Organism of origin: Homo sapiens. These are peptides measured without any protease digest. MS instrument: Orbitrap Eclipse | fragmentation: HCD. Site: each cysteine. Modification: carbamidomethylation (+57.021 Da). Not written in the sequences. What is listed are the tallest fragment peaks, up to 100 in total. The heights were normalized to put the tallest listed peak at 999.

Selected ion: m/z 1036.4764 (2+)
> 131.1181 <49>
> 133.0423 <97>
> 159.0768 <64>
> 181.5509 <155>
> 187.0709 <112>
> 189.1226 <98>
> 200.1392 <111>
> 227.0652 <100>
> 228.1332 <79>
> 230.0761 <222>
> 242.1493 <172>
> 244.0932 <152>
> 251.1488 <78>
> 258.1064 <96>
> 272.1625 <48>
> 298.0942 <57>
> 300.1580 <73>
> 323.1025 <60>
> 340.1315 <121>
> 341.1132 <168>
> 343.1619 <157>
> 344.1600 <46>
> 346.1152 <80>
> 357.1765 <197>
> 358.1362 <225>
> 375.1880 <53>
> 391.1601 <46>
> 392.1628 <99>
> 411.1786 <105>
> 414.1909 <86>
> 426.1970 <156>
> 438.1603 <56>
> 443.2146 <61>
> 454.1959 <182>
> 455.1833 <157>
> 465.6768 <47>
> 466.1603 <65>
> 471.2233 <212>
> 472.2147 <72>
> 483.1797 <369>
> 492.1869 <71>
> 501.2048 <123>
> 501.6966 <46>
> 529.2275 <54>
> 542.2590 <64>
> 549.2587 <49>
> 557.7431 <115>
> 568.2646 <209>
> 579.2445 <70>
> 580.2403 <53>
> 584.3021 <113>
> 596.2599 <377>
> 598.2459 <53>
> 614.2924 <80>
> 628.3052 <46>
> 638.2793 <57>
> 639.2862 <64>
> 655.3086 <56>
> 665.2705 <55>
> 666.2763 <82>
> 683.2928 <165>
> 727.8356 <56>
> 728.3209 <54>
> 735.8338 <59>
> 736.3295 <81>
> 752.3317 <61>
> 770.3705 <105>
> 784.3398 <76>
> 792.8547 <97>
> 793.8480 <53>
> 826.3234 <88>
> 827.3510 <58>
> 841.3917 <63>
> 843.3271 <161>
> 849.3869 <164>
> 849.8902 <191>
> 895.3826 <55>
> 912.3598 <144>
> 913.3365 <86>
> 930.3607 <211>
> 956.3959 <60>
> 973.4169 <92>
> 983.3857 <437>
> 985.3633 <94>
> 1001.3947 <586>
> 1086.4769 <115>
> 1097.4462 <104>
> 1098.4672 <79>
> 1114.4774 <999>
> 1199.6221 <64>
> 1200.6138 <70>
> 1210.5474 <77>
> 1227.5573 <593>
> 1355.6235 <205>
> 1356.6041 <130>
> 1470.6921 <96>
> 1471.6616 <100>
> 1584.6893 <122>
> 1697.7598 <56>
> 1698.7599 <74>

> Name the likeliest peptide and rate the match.
NACHLSCSALLQDNIADAV
Assignment confidence: very high, 99%

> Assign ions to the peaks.
- b10, 1114.48
- b11, 1227.56
- b9, 1001.39
- b9-H2O, 983.39
- b5, 596.26
- b4, 483.18
- int(QDN), 358.14
- int(DN), 230.08
- int(LQDN), 471.22
- b8, 930.36
- a5, 568.26
- b12, 1355.62
- y4-H2O, 357.18
- b15++ isotope, 849.89
- int(LQ), 242.15
- b6, 683.29
- b15++, 849.39
- b7, 843.33
- a4, 455.18
- int(DNI), 343.16
- int(QD), 244.09
- b8-H2O, 912.36
- b9++, 501.20
- b14, 1584.69
- a10, 1086.48
- b10++, 557.74
- y6-H2O, 584.30
- int(AD), 187.07
- int(NI-CO), 200.14
- int(CHL), 411.18
- b10-NH3, 1097.45
- y2, 189.12
- C(cam) immonium, 133.04
- b14++, 792.85
- int(ADA), 258.11
- b8-NH3, 913.34
- b6-NH3, 666.28
- b13++ isotope, 736.33
- b11++, 614.29
- b3, 346.12
- int(NI), 228.13
- int(HL), 251.15
- b11-NH3, 1210.55
- b14-NH3++, 784.34
- b15 isotope, 1698.76
- int(IAD), 300.16
- b9-H2O++, 492.19
- b5-NH3, 579.24
- int(SA), 159.08
- b13++, 735.83
- b15, 1697.76
- b6-H2O, 665.27
- y4, 375.19
- int(SAL), 272.16

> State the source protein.
Lysozyme C (LYZ, P61626), residues 93 to 111.

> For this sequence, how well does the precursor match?
The theoretical m/z is 1036.4804, which gives an error of -3.9 ppm.

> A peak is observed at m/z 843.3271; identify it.
At m/z 843.3271 the ion is b7, which denotes the first 7 residues (NACHLSC), charge 1+.